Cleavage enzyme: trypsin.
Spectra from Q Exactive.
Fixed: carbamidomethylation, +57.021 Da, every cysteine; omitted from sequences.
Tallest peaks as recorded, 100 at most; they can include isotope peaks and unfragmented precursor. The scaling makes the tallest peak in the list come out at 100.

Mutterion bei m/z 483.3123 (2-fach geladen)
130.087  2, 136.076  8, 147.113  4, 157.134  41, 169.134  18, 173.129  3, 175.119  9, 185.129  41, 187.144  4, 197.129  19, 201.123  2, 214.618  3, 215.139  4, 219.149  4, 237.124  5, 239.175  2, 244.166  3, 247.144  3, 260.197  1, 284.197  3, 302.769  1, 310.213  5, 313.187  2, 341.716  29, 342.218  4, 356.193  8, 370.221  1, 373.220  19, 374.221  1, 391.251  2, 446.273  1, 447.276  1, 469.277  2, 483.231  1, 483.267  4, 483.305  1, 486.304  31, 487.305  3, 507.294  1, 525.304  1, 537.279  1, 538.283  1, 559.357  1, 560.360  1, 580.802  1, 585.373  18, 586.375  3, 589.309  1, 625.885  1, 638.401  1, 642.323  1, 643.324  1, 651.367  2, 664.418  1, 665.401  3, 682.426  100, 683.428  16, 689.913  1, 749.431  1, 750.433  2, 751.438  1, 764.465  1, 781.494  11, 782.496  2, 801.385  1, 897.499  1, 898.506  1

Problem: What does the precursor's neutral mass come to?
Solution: The m/z less the proton mass (1.00728), all multiplied by 2, is 964.610 Da.

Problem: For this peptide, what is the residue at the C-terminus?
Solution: Arginine, i.e. R.

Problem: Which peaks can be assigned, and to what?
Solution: 157.134 (a2), 169.134 (int VP-CO), 175.119 (y1), 185.129 (b2), 197.129 (int VP), 284.197 (b3), 310.213 (int LVP), 341.716 (y6++), 342.218 (y6++ isotope), 356.193 (y3-NH3), 373.220 (y3), 374.221 (y3 isotope), 391.251 (y7++), 469.277 (y4-NH3), 486.304 (y4), 487.305 (y4 isotope), 585.373 (y5), 586.375 (y5 isotope), 664.418 (y6-H2O), 665.401 (y6-NH3), 682.426 (y6), 683.428 (y6 isotope), 764.465 (y7-NH3), 781.494 (y7), 782.496 (y7 isotope)

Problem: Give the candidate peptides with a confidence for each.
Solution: ALVPVLPTR
Confidence: 99%

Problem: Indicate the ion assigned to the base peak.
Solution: The signal at m/z 682.426 corresponds to y6, namely the last 6 residues (PVLPTR), charge 1+.